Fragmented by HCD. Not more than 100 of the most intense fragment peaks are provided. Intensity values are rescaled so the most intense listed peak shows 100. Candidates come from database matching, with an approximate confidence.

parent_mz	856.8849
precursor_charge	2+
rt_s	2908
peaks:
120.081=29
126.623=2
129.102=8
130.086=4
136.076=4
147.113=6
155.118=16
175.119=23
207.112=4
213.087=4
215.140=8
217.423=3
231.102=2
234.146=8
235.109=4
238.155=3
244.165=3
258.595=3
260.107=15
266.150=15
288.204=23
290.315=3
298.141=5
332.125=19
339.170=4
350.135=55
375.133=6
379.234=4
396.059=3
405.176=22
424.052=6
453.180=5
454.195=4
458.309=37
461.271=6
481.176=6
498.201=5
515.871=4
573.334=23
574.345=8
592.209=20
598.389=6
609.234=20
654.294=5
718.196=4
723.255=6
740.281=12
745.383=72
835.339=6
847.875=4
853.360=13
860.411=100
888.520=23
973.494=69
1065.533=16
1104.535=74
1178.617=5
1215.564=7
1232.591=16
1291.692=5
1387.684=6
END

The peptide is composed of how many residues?
15 residues in total.

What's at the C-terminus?
R (arginine).

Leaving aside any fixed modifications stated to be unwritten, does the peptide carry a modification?
None to report.

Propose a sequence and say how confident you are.
FSDMQMLDGDDGILR
Reliability: 0.99

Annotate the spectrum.
| m/z | ion |
|---|---|
| 120.081 | F immonium |
| 175.119 | y1 |
| 207.112 | a2 |
| 235.109 | b2 |
| 260.107 | int MQ |
| 288.204 | y2 |
| 332.125 | b3-H2O |
| 350.135 | b3 |
| 375.133 | int DMQ |
| 453.180 | a4 |
| 458.309 | y4 |
| 481.176 | b4 |
| 573.334 | y5 |
| 592.209 | b5-NH3 |
| 609.234 | b5 |
| 723.255 | b6-NH3 |
| 740.281 | b6 |
| 745.383 | y7 |
| 835.339 | b7-H2O |
| 847.875 | prec-H2O²⁺ |
| 853.360 | b7 |
| 860.411 | y8 |
| 973.494 | y9 |
| 1104.535 | y10 |
| 1215.564 | y11-NH3 |
| 1232.591 | y11 |

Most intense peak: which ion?
The ion at m/z 860.411 is y8, corresponding to the last 8 residues (DGDDGILR), charge 1+.

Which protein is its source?
Copine-4 (CPNE4, Q96A23), residues 477 to 491.

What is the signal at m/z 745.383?
At m/z 745.383 the ion is y7, which denotes the last 7 residues (GDDGILR), charge 1+.

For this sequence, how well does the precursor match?
Expected m/z 856.8846; deviation +0.4 ppm.